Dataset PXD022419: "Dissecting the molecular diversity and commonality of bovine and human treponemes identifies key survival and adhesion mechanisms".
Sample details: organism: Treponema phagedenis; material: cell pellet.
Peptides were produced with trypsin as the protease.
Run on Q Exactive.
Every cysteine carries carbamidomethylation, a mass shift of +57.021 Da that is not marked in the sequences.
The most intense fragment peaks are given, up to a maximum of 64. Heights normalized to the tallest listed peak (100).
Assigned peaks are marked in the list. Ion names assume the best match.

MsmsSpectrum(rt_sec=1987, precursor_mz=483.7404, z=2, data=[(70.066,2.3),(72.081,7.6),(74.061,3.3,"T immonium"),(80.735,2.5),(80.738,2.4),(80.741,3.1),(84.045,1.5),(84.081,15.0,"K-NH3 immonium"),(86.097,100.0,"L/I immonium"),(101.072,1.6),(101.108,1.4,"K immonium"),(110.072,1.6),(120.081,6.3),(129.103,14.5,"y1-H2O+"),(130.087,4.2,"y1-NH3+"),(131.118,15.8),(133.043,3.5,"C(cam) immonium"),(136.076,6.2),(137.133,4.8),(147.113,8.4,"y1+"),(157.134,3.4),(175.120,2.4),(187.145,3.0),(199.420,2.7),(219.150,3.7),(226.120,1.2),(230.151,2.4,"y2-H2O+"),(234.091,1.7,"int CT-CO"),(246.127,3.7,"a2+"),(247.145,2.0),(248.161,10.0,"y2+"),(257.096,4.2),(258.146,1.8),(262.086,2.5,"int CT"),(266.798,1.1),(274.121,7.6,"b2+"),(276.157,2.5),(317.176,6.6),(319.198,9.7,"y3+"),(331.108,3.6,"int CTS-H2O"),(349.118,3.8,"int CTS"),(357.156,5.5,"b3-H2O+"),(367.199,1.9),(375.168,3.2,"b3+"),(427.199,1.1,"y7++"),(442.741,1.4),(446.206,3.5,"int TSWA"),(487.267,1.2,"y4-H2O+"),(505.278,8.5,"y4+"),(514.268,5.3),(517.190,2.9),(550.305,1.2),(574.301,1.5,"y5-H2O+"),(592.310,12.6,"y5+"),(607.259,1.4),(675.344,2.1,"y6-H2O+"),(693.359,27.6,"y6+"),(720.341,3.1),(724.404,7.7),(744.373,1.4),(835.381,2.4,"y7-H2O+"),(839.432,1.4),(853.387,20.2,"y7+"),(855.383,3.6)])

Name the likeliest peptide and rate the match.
{"ICTSWATK": "firm, 99%"}
Further peaks fit a co-eluting peptide: KDPIFGYK, 2+, precursor 484.27. Ions: 367.20: y3+ | 514.27: y4+ | 724.40: y6+ | 839.43: y7+